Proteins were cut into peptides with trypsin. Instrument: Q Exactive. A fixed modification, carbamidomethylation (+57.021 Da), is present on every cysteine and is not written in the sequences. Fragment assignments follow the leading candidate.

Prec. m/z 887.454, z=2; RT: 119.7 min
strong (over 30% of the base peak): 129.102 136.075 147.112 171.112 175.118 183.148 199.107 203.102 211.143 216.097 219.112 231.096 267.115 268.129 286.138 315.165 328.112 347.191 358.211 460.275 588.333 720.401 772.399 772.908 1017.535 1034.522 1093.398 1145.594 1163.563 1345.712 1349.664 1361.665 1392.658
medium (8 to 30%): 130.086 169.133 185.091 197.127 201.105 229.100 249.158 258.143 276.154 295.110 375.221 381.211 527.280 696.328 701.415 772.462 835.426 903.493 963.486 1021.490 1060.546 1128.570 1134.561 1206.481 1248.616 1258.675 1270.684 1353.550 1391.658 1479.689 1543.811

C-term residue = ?
Lysine (K)

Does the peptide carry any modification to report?
No, there is none to report.

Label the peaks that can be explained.
mz,ion
147.112,y_1 +K
276.154,y_2 +E
347.191,y_3 +A
460.275,y_4 +L
588.333,y_5 +Q
701.415,y_6 +L
903.493,y_8 +MA
1017.535,y_9 +N
1145.594,y_10 +Q
1258.675,y_11 +L
1345.712,y_12 +S
1543.811,y_14 +PT
231.096,b_2 +TE
129.102,y_1-H2O
130.086,y_1-NH3
258.143,y_2-H2O
1128.570,y_10-NH3
203.102,a_2
268.129,int(PTS-H2O)
286.138,int(PTS)
527.280,int(PTSLQ)

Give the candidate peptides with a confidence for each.
TEPTSLQNMALQLAEK
Estimated confidence: almost certain
Close rivals: -

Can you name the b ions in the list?
b2.

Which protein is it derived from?
Eukaryotic translation initiation factor 3 subunit C (EIF3C, A0A671YKL5), residues 845 to 860.